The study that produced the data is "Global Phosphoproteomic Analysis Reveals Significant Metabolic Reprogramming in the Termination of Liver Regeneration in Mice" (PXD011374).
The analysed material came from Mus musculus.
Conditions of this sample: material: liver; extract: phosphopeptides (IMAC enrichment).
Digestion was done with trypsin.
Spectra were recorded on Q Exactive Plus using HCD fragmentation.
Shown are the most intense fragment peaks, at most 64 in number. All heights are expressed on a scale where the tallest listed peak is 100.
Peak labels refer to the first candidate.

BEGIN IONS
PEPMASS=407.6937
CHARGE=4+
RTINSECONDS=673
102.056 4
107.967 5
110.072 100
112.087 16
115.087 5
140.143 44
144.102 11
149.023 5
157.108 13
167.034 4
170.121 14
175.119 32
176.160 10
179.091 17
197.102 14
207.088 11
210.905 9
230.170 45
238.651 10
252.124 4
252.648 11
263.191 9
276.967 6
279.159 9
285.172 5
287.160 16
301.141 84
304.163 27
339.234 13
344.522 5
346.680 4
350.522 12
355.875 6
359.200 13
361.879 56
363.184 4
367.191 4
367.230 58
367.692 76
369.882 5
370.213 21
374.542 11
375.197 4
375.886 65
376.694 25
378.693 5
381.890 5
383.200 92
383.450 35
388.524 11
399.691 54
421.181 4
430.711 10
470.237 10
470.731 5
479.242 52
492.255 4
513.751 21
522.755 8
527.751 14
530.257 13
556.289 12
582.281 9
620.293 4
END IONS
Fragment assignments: 175.119 y1+ +R, 304.163 y2+ +E, 530.257 y4+ +PE, 430.711 y7++ +SRS, 479.242 y8++ +P, 421.181 y10+++ +HS(+79.97), 367.230 b1+ +(+229.16)-H, 252.648 b2++ +H, 157.108 y1-H2O+, 470.237 y8-H2O++, 470.731 y8-NH3++, 513.751 y9-H3PO4++, 582.281 y10-H3PO4++, 287.160 b3-H3PO4++, 339.234 a1+, 383.200 precursor-H3PO4++++, 102.056 Imm-E, 110.072 Imm-H, 112.087 Imm-R-NH3, 230.170 tag ion, 383.450 precursor-H3PO4++++ isotope
Match: (+229.16)-HHS(+79.97)PSRSPEER (probable, 90%); else (+229.16)-HHSPSRS(+79.97)PEER (outside chance, 5%)
The peaks do not settle the modification site.
Modified residues: a TMT 6/10/11-plex tag on the N-terminus and phosphorylation on S3
Molecular formula: C61[13C]4H104N22[15N]O24P
Order not shown by the fragments: S5-S7, P8-E9